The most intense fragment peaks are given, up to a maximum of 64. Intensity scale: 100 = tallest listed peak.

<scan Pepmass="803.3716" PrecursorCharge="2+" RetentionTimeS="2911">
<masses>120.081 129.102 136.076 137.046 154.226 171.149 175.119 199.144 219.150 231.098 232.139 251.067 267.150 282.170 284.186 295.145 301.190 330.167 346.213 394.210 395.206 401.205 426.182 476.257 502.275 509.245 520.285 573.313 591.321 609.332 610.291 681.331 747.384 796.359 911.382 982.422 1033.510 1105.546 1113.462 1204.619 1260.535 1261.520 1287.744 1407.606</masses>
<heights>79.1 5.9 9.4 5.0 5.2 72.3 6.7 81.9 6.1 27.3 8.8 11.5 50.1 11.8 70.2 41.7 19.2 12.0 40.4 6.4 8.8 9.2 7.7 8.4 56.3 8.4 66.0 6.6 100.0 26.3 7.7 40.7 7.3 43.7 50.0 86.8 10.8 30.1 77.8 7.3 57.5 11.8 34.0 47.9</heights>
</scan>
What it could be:
1) VVFFMADDATNYGR (near certain)
PTMs: none
Molecular formula: C72H104N18O22S
Calculated monoisotopic mass: 1604.7293 Da
Explained intensity: 60%
Source protein: Biopolymer transport protein, ExbD/TolR family (MXAN_1446, Q1DCC0)
Protein's organism: Myxococcus xanthus
Neutral mass: 1604.729 Da
Ions assigned: 982.422 [y9]; 199.144 [b2]; 120.081 [imm(F)]; 1113.462 [y10]; 171.149 [a2]; 1260.535 [y11]; 267.150 [int(FF-CO)]; 911.382 [y8]; 1407.606 [y12]; 796.359 [y7]; 295.145 [int(FF)]; 681.331 [y6]; 346.213 [b3]; 136.076 [imm(Y)]; 395.206 [y3]; 232.139 [y2]; 509.245 [y4]; 610.291 [y5]; 426.182 [int(FFM)]; 175.119 [y1]; 394.210 [int(VFF)]

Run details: The sample was sourced from Myxococcus xanthus DK 1622. Sample conditions: strain: DK1622 derivative. The proteins were cleaved with trypsin. The instrument used was Q Exactive.